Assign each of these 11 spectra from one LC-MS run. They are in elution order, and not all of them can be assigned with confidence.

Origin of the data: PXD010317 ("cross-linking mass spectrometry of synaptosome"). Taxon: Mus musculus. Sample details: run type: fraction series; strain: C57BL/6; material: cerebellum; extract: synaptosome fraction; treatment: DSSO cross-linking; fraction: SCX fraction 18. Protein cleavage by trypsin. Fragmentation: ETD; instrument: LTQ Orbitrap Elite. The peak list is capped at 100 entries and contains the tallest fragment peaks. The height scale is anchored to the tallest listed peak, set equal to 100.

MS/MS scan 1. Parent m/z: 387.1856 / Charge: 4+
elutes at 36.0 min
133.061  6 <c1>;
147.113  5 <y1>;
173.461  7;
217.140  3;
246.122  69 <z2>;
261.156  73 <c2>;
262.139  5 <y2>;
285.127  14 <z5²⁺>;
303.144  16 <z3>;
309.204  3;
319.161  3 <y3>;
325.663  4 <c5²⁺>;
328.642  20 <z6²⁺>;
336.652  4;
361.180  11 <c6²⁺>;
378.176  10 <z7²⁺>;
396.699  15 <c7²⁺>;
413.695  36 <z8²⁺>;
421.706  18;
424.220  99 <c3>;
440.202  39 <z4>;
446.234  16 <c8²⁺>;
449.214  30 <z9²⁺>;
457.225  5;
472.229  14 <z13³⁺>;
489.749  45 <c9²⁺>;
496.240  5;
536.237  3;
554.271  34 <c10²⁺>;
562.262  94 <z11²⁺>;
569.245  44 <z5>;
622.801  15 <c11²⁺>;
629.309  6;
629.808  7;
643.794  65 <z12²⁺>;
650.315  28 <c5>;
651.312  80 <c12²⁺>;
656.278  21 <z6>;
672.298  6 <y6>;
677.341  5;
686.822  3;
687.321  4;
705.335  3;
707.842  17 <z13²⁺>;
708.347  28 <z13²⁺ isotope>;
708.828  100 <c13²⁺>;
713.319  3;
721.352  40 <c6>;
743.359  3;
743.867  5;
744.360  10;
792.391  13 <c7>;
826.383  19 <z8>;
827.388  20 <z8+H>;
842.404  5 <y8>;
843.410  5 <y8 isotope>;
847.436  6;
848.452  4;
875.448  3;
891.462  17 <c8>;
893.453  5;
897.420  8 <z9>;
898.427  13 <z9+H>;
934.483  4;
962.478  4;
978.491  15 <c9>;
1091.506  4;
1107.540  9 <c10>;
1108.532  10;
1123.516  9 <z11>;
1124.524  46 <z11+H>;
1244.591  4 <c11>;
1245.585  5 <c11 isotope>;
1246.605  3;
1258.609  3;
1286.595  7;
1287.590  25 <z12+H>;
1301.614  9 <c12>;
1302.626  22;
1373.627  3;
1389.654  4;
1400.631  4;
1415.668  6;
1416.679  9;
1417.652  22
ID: DKYEPAAVSEHGDK (0.99)

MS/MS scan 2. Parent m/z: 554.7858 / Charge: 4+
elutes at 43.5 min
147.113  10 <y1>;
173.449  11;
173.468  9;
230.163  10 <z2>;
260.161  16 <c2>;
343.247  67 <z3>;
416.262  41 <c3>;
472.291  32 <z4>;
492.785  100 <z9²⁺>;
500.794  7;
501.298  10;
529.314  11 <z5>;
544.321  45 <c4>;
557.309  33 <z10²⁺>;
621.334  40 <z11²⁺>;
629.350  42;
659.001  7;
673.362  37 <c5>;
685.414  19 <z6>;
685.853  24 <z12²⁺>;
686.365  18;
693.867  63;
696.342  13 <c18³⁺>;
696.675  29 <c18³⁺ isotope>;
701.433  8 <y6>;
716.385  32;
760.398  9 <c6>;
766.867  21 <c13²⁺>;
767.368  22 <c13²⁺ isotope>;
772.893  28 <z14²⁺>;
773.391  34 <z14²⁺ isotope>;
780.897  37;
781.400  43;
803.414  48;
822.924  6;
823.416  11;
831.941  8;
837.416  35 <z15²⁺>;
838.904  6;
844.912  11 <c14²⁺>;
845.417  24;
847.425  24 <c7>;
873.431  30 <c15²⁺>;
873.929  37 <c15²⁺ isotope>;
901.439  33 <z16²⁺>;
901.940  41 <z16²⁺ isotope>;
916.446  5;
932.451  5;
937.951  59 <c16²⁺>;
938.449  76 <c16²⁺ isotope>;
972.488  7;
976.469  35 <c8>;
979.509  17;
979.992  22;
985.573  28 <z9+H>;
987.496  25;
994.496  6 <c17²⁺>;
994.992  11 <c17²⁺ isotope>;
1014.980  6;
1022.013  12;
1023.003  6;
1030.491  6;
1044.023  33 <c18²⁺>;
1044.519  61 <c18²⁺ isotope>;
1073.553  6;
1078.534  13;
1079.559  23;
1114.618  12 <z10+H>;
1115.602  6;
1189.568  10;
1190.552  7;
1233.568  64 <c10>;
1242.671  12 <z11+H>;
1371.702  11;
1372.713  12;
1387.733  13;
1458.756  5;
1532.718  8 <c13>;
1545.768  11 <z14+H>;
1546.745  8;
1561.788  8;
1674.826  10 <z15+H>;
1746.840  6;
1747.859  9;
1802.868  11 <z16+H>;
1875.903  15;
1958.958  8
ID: IERQESSEQETPTRGELVK (0.99)

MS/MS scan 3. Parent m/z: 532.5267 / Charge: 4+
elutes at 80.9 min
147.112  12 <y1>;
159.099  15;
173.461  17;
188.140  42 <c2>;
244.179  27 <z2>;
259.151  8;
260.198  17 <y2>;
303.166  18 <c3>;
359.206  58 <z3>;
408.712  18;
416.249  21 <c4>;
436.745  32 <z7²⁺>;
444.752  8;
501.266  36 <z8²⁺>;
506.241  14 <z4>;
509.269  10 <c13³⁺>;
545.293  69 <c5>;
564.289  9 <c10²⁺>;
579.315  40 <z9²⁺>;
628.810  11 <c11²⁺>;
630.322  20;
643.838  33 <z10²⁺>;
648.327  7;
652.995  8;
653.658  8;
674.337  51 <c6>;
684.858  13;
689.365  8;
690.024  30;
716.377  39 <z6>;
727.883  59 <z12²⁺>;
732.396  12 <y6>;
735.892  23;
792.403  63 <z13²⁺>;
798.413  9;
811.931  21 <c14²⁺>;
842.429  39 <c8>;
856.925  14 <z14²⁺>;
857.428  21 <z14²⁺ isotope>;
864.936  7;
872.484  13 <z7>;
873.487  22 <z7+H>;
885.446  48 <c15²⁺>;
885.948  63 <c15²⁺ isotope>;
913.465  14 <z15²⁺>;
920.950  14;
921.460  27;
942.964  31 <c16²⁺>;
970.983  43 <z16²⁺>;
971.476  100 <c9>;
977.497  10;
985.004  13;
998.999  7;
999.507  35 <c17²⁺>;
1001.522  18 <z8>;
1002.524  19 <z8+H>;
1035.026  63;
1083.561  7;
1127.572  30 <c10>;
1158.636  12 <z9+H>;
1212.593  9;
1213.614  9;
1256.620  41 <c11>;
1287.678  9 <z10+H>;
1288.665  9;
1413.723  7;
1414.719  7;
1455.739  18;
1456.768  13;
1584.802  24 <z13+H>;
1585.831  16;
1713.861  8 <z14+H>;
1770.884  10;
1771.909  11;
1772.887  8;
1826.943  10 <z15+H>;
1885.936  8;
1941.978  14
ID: LGDLEEAPERERLPM(ox)DLK (0.99)

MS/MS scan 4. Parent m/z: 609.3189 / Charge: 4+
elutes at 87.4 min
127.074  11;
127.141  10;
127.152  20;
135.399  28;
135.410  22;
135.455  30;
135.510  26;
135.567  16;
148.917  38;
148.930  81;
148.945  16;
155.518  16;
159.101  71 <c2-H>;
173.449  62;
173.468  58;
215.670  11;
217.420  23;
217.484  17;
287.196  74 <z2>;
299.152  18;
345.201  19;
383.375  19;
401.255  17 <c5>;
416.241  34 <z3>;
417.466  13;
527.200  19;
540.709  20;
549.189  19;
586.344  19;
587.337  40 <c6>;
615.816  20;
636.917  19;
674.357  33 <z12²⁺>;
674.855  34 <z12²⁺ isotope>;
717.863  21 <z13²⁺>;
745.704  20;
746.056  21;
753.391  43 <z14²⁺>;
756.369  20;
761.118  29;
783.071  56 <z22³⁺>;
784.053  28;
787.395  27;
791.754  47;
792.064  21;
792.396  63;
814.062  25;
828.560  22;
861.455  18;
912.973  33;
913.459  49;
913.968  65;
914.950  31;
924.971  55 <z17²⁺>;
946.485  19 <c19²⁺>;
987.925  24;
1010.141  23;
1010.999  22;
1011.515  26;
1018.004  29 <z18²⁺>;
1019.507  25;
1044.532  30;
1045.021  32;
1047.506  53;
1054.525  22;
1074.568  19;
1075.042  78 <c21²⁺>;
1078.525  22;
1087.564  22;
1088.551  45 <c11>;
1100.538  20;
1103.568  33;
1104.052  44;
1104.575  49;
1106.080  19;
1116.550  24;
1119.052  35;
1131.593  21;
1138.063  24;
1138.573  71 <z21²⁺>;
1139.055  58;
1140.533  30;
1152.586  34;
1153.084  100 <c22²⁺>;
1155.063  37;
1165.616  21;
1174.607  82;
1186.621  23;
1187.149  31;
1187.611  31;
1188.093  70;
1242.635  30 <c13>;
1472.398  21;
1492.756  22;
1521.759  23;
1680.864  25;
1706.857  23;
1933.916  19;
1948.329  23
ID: AAAIGWM(ox)PVASGPMPAPPRQERK (0.99)

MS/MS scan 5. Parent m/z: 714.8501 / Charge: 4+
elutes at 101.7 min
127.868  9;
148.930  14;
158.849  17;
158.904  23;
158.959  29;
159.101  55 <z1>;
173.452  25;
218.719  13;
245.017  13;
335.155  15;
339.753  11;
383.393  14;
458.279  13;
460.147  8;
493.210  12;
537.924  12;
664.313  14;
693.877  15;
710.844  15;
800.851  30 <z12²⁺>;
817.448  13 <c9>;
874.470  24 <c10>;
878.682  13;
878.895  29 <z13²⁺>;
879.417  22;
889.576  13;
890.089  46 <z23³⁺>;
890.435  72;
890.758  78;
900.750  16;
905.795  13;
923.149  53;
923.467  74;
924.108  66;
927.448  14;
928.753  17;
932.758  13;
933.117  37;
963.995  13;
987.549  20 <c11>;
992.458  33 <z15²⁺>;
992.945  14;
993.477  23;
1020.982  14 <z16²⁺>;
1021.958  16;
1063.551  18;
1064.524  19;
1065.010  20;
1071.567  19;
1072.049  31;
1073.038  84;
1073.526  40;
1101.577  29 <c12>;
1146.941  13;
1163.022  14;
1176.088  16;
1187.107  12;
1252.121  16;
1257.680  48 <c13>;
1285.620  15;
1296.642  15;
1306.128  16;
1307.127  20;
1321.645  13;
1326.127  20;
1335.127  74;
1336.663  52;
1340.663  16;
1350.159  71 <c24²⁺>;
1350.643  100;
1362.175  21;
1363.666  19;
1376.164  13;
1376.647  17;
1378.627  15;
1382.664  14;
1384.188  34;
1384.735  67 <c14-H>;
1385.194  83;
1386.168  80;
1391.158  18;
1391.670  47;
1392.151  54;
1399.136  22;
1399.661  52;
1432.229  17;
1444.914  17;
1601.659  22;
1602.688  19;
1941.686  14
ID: ATSGSSLPVGINRQDFDVEC(cam)YTQRR (0.90)

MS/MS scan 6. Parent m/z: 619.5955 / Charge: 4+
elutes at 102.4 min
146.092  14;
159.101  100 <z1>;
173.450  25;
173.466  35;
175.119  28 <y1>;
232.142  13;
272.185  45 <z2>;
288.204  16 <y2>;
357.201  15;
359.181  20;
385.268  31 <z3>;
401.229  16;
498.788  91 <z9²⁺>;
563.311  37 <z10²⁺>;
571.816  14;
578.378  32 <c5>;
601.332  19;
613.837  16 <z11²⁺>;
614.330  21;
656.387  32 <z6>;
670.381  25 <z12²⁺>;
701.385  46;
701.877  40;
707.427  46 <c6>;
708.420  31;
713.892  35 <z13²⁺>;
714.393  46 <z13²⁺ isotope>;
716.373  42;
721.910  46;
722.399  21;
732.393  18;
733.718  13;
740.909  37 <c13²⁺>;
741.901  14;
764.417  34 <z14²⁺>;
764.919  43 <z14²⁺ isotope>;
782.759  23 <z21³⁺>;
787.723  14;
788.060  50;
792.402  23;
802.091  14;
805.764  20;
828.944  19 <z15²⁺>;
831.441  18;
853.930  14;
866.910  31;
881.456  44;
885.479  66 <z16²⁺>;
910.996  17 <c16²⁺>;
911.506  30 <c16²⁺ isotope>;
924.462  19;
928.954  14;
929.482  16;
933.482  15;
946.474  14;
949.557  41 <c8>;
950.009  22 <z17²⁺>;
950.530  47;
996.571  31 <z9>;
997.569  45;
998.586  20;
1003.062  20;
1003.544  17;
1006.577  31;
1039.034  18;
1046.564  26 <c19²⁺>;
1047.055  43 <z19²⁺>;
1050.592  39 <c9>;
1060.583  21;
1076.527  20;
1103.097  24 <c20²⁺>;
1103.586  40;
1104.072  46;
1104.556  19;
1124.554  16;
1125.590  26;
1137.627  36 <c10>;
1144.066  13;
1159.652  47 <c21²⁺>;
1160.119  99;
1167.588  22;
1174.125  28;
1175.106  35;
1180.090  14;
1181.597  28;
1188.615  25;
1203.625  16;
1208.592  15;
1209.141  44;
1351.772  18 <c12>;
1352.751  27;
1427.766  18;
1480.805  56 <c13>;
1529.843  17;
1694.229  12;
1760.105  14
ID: IRPPPELETSLTERPSSPSLLR (0.99)

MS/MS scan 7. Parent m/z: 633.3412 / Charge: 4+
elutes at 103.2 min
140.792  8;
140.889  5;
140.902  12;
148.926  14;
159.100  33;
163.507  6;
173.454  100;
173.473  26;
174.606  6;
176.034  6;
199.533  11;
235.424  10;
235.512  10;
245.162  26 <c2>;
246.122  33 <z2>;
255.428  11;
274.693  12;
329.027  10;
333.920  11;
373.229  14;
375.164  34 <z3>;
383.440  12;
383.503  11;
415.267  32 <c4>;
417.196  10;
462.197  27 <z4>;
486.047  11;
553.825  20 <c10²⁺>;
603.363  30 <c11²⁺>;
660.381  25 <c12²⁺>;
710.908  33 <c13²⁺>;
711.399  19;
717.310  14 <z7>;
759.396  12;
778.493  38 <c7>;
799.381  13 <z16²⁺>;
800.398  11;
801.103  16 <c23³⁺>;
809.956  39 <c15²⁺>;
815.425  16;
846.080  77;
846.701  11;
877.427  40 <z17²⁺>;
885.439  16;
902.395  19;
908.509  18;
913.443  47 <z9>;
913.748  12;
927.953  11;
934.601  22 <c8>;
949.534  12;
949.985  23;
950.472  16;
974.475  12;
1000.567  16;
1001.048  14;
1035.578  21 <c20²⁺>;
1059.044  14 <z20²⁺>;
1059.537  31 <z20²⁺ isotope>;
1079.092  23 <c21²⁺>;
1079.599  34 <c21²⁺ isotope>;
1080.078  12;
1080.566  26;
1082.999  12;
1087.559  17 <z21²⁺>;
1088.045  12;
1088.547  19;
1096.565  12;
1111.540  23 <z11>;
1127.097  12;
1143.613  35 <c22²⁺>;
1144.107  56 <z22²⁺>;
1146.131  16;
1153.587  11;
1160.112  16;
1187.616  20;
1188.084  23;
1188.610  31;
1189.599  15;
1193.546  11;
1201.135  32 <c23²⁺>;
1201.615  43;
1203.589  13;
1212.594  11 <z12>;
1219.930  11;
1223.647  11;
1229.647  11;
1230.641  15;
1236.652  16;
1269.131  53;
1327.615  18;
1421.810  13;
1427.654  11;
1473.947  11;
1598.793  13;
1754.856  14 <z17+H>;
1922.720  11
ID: NLLGLIHRDGVNTTPVPSPASEDK (0.99)

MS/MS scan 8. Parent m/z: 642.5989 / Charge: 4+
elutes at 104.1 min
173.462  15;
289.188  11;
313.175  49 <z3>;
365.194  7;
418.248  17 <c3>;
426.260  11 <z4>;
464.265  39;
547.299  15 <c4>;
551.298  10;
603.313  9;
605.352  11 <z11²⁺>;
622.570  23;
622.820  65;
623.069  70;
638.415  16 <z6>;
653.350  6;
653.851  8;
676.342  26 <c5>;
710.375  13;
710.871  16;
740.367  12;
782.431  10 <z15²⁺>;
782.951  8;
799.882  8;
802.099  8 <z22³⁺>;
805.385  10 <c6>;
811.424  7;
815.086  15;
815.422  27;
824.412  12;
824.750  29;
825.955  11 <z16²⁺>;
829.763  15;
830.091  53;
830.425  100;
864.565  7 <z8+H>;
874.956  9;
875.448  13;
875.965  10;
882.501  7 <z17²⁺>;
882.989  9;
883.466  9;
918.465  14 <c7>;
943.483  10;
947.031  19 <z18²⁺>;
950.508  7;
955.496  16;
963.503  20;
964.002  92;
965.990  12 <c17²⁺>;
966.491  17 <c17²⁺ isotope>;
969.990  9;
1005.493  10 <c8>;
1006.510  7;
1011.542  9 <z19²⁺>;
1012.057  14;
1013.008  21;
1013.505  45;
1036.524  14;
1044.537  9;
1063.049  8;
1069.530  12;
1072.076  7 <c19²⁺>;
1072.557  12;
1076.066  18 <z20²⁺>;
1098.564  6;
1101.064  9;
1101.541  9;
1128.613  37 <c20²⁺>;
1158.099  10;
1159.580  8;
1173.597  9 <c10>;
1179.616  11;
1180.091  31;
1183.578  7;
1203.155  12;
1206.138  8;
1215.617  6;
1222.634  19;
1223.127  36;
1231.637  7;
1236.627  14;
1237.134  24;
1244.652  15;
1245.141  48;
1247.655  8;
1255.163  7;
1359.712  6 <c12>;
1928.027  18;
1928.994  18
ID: FRPEEELSAPSVVSC(cam)KPLVLGPR (0.99)

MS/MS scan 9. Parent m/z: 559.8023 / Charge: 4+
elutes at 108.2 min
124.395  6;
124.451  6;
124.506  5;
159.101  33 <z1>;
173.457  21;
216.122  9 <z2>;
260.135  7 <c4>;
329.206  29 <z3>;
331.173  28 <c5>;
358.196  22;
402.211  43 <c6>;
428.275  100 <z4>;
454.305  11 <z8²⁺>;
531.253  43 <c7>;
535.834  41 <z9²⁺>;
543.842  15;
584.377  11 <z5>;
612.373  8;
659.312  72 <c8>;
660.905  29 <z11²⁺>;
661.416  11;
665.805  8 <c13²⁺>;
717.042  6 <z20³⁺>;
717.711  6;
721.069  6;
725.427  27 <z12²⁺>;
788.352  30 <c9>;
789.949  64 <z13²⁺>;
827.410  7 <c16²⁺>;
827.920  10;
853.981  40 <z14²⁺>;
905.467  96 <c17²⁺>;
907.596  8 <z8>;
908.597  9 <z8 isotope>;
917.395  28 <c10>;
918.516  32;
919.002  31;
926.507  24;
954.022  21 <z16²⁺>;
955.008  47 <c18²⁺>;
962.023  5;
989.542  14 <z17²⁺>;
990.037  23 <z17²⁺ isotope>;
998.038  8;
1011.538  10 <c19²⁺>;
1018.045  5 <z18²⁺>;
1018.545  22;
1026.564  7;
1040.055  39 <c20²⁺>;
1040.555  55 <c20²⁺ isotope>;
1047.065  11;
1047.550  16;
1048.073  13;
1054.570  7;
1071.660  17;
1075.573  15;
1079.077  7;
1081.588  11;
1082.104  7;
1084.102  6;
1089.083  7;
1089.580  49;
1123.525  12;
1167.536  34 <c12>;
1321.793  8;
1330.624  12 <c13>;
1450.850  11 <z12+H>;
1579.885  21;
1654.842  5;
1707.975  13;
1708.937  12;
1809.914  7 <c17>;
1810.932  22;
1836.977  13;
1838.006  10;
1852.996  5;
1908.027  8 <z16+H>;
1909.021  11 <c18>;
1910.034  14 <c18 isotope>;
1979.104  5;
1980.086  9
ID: AGGGAAEQEELHYIPIRVLGR (0.99)

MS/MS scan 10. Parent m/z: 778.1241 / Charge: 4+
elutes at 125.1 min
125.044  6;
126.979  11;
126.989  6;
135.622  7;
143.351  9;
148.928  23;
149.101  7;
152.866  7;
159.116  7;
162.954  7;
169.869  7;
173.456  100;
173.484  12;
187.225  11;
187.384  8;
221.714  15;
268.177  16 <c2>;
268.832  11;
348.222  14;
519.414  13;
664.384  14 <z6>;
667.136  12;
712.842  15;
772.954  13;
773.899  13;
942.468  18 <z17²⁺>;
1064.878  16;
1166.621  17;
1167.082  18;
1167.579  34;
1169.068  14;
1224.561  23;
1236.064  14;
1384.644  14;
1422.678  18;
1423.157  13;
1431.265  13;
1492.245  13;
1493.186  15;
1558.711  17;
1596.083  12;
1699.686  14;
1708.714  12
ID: LHYPIMEYYTPTTSSENMRDFATTLK (0.60)

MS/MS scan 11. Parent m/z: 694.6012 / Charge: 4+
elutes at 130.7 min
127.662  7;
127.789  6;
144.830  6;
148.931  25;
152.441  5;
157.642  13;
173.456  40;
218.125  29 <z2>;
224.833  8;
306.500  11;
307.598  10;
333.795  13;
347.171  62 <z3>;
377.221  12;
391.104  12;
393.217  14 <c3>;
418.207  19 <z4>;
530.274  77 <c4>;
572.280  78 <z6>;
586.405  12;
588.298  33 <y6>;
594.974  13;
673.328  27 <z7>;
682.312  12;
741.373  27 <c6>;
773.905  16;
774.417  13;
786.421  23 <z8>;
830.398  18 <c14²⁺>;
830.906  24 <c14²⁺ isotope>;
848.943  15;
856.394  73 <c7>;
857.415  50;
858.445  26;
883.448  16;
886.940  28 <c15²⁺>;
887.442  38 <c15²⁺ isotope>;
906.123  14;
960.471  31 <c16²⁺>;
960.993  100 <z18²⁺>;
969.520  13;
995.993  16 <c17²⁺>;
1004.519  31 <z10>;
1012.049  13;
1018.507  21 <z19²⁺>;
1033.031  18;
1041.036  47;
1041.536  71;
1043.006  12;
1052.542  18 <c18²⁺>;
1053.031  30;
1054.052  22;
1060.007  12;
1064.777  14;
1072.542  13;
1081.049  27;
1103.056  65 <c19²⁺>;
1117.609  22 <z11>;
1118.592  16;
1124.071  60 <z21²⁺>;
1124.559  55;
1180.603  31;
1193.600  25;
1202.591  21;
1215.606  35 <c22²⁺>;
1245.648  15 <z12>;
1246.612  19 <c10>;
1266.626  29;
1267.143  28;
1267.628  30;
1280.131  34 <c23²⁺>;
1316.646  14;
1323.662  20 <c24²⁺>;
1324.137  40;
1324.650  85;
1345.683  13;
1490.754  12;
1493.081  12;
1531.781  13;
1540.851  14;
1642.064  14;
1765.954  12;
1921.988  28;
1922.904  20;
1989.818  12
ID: IDFHNPDRAYDAVQLFALTGPAESK (0.99)